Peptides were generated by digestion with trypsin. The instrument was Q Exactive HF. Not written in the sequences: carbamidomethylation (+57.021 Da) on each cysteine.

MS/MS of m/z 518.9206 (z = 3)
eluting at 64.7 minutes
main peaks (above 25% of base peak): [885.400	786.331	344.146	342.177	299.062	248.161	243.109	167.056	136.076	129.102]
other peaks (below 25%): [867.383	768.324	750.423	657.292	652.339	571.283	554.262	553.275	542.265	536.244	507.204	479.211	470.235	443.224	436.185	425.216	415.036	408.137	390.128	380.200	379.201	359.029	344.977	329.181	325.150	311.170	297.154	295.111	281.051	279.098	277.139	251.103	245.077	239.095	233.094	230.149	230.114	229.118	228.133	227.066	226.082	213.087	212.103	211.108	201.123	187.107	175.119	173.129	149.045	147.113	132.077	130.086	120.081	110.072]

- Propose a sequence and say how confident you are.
  NQVQTVVEDYMTK - 0.99

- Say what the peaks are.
  129.102 y1-H2O+
130.086 y1-NH3+
136.076 immonium Y
147.113 y1+
173.129 internal-TV-CO
201.123 internal-TV
211.108 internal-VE-H2O
212.103 internal-QT-H2O
226.082 b2-NH3+
227.066 internal-ED-H2O
228.133 internal-QV
229.118 internal-VE
230.114 internal-QT
230.149 y2-H2O+
233.094 internal-MT
243.109 b2+
245.077 internal-ED
248.161 y2+
251.103 internal-DY-CO
279.098 internal-DY
295.111 internal-YM
311.170 internal-VQT-H2O
325.150 b3-NH3+
329.181 internal-VQT
342.177 b3+
344.146 internal-VED
379.201 y3+
390.128 internal-EDY-H2O
408.137 internal-EDY
470.235 b4+
542.265 y4+
553.275 b5-H2O+
554.262 b5-NH3+
571.283 b5+
652.339 b6-H2O+
657.292 y5+
768.324 y6-H2O+
786.331 y6+
867.383 y7-H2O+
885.400 y7+

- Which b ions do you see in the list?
  b2, b3, b4 and b5.

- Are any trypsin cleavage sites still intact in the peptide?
  The peptide contains none.

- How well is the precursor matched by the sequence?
  Taking 518.9205 as the calculated m/z, the error equals +0.3 ppm.

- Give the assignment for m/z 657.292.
  m/z 657.292 is y5+: the last 5 residues (DYMTK), charge 1+.